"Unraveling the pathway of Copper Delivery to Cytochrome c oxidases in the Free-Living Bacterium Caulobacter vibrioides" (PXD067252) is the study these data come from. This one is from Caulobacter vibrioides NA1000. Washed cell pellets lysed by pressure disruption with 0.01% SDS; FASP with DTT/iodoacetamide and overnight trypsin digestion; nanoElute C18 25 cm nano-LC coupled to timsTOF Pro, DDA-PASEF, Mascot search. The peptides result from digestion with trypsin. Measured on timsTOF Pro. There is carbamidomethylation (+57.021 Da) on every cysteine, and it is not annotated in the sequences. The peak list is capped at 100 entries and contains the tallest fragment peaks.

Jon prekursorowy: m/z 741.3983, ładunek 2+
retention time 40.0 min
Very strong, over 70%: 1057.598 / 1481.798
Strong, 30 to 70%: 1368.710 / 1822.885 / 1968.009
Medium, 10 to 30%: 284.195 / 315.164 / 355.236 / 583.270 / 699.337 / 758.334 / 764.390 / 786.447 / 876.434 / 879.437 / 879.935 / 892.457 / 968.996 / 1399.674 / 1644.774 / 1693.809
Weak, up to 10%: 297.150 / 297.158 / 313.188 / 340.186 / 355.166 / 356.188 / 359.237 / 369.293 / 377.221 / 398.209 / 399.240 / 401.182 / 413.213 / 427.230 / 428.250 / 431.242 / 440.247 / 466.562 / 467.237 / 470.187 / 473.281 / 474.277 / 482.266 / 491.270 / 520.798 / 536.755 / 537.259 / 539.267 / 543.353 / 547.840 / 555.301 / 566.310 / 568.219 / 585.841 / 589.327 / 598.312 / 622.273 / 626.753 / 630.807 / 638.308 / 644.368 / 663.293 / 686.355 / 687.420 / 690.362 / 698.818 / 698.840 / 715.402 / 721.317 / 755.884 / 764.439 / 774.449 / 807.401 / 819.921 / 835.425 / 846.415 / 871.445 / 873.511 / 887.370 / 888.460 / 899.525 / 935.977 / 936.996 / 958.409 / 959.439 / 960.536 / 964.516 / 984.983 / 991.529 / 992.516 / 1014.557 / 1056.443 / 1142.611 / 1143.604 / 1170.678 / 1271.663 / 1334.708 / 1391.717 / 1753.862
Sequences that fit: {"LPEGADIAAGIDALR": 0.90}
Modified residues: none | Mass error: -4.4 ppm | Bonds covered: 9 of 14 | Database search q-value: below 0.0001 | Source protein: Chromosome segregation and condensation protein B scpB (scpB, A0A0H3C850) | Protein positions: 33-47 | Taxon: Caulobacter vibrioides
Peaks accounted for: b3 = 340.186, y3 = 359.237, b6 = 583.270, y6 = 644.368, y7 = 715.402, y8 = 786.447, y9 = 899.525, y10 = 1014.557, y12 = 1142.611, y13 = 1271.663, y14 = 1368.710, p = 1481.798
Probably co-isolated: LGLIAGGGALPVELASHCEAAGR (3+, m/z 740.39): b3 = 284.195, y8 = 887.370, y9 = 958.409, y19 = 1822.885